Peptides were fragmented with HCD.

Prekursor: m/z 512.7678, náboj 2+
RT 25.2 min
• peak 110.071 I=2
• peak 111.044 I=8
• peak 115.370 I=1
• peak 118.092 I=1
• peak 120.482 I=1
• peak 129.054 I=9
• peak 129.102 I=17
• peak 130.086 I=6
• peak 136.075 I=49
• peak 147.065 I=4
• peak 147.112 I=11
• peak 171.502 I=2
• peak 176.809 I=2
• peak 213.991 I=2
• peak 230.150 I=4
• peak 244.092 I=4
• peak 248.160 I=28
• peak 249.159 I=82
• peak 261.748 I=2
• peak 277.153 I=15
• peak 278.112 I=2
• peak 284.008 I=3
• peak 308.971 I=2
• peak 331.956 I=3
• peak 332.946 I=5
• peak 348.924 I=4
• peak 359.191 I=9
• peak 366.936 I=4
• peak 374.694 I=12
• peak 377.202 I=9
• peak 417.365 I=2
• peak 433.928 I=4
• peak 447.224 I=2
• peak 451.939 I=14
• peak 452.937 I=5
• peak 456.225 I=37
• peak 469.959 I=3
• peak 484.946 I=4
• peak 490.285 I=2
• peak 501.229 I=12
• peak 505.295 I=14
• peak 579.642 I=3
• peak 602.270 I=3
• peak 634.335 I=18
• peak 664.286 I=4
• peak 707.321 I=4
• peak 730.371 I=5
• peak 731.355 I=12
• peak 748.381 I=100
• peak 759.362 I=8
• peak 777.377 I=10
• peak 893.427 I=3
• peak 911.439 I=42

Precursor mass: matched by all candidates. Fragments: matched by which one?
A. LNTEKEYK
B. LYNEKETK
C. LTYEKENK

B: LYNEKETK. Matching b and y ions: 3 for A, 11 for B and 3 for C.

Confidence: 0.99
Fragment annotation:
- 147.112: y1 +K
- 248.160: y2 +T
- 377.202: y3 +E
- 505.295: y4 +K
- 634.335: y5 +E
- 748.381: y6 +N
- 374.694: y6++
- 911.439: y7 +Y
- 456.225: y7++
- 277.153: b2 +LY
- 777.377: b6
- 129.102: y1-H2O
- 130.086: y1-NH3
- 230.150: y2-H2O
- 359.191: y3-H2O
- 730.371: y6-H2O
- 731.355: y6-NH3
- 893.427: y7-H2O
- 447.224: y7-H2O++
- 759.362: b6-H2O
- 249.159: a2
- 244.092: NE internal
- 278.112: YN internal
- 501.229: NEKE internal
- 136.075: immonium Y